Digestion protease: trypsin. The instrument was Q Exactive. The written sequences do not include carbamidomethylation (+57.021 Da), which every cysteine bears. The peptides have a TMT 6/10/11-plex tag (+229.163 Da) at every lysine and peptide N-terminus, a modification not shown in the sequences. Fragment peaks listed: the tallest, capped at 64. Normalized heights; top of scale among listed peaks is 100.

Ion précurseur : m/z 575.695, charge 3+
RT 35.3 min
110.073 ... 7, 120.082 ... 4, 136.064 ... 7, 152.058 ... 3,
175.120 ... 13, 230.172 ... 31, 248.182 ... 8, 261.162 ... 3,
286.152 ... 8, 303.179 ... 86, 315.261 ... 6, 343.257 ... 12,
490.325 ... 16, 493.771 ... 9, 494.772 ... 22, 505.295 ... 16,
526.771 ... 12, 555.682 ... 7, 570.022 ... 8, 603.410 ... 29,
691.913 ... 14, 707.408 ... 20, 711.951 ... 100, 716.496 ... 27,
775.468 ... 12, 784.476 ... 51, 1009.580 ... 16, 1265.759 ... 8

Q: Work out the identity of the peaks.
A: 175.120 -> y1 +R, 303.179 -> y2 +Q, 775.468 -> y4 +KD, 1009.580 -> y6 +PH, 505.295 -> y6^2+, 691.913 -> y9^2+ +FLL, 343.257 -> b1 +L, 490.325 -> b2 +F, 603.410 -> b3 +L, 716.496 -> b4 +L, 711.951 -> b8^2+, 286.152 -> y2-NH3, 315.261 -> a1, 570.022 -> precursor-NH3^3+, 261.162 -> int FL, 707.408 -> int PHKD, 110.073 -> imm H, 120.082 -> imm F, 230.172 -> cleaved tag

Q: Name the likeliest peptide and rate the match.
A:
  LFLLPHKDQR 99%

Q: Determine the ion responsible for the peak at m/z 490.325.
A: The m/z 490.325 peak is b2, meaning the first 2 residues (LF), charge 1+.

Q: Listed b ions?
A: b1, b2, b3, b4 and b8.